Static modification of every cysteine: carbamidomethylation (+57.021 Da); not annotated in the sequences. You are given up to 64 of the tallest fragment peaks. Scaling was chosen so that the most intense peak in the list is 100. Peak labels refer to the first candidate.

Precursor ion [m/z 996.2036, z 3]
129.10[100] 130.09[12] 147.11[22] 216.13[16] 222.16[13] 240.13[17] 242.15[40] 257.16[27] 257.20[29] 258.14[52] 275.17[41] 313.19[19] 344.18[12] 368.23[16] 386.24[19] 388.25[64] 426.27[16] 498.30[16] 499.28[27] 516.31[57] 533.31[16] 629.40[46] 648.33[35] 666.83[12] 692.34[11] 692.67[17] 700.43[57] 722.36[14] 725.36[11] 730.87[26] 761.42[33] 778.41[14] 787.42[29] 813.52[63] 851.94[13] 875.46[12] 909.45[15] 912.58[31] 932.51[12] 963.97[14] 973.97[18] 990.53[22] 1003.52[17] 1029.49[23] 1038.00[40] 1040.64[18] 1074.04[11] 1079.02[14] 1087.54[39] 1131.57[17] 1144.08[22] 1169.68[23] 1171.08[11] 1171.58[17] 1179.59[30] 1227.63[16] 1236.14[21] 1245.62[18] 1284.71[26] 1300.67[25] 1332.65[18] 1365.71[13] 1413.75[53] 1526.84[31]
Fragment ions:
y1+: 147.11
y2+: 275.17
y3+: 388.25
y4+: 516.31
y5+: 629.40
y6+: 700.43
y7+: 813.52
y8+: 912.58
y9+: 1040.64
y10+: 1169.68
y11+: 1284.71
y12+: 1413.75
y13+: 1526.84
y23++: 1365.71
b2+: 257.20
b2++: 129.10
b3+: 386.24
b4+: 533.31
b5+: 648.33
b6+: 761.42
b7+: 875.46
b8+: 1003.52
b9+: 1131.57
b10+: 1245.62
b11+: 1332.65
b11++: 666.83
b12++: 730.87
b13++: 787.42
b14++: 851.94
b15++: 909.45
b16++: 973.97
b17++: 1038.00
b18++: 1087.54
b19++: 1144.08
b20++: 1179.59
b21++: 1236.14
y1-NH3+: 130.09
y2-H2O+: 257.16
y2-NH3+: 258.14
y4-H2O+: 498.30
y4-NH3+: 499.28
b3-H2O+: 368.23
b12-NH3++: 722.36
b13-H2O++: 778.41
b17-NH3++: 1029.49
b18-NH3++: 1079.02
b20-NH3++: 1171.08
precursor-NH3+++: 990.53
internal-SK: 216.13
internal-LQ: 242.15
internal-ALQ: 313.19
internal-LALQ: 426.27
b20-NH3++ 13C: 1171.58
Sequences that fit:
1) KKEFDINQQNSKIEDEQVLALQLQK | confident
Mods: none
Molecular formula: C130H216N36O44
Cleavages seen: 23 of 24
Protein: Myosin-6 (MYH6, P13533)
Location: 1084-1108
Taxon: Homo sapiens
Order not fixed by the main ion series: none

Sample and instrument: Material from Homo sapiens was analysed. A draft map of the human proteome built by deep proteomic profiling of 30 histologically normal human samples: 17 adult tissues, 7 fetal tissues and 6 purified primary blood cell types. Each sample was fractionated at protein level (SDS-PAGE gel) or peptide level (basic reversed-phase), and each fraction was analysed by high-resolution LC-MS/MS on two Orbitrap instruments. Sample conditions: clinical group: histologically normal; time: fetal; material: heart; extract: basic reversed-phase peptide fractionation; method: basic reversed-phase fractionation, LTQ Orbitrap Elite; fraction: 17. The sample was digested using trypsin. Fragmentation method: HCD.